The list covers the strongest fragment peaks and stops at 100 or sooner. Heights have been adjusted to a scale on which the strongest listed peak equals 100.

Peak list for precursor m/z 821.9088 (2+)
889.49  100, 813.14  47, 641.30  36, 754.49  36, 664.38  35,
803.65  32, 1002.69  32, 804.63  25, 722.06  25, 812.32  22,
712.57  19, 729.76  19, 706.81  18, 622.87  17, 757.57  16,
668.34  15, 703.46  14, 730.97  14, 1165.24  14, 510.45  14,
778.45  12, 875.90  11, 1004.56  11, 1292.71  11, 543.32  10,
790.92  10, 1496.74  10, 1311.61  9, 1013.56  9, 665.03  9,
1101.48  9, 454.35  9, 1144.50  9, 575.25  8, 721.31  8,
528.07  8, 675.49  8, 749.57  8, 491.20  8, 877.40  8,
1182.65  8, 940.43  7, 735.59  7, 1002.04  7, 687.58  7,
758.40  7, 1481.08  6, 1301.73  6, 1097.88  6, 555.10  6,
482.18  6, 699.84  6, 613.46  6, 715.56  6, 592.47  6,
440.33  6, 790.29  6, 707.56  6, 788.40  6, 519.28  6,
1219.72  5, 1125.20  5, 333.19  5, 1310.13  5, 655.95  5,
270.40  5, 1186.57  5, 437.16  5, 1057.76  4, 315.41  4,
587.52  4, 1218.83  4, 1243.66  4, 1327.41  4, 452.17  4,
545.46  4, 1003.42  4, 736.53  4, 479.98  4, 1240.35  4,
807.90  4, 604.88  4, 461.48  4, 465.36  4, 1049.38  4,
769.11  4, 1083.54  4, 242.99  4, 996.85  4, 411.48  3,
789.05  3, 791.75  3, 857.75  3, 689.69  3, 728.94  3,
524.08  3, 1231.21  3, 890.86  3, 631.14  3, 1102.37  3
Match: ISDPEVIADQNQWK (99%)
Mods: none | Molecular formula: C72H111N19O25 | Bonds covered: 9 of 13 | Protein: Peptide chain release factor 1 (prfA, A0A5D0WP10) | Species: Acetobacterium wieringae | Neutral mass: 1641.803 Da | Stretches of unproven order: I1-S2, P4-V6, A8-D9
Assignments: 333.19 y_2 | 575.25 y_4 | 613.46 a_6 | 641.30 b_6 | 664.38 y_11++ | 703.46 y_5 | 722.06 y_12++ | 754.49 b_7 | 813.14 precursor-H2O++ | 889.49 y_7 | 1002.69 y_8 | 1083.54 y_9-H2O | 1182.65 b_11 | 1292.71 b_12-H2O | 1496.74 b_13

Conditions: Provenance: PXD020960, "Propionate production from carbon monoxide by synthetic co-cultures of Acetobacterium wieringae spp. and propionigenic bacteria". The study covers Acetobacterium wieringae and Anaerotignum neopropionicum DSM 3847. Sample conditions: strain: Acetobacterium wieringae strain JM + Anaerotignum neopropionicum DSM 3847; material: cell pellet; treatment: carbon monoxide with 20 mM acetate; medium: basal medium with 1 mM formate, 0.1 g/L yeast extract, 20 mM acetate, CO/N2/CO2 (50:30:20) headspace; time: day 4; extract: SDS lysate, in-gel trypsin digest; fraction: gel slice 2. Protease for the digest: trypsin. Instrument used: LTQ Orbitrap. Fragmentation used: CID. Low-resolution MS/MS; allow 0.5 m/z on fragment masses.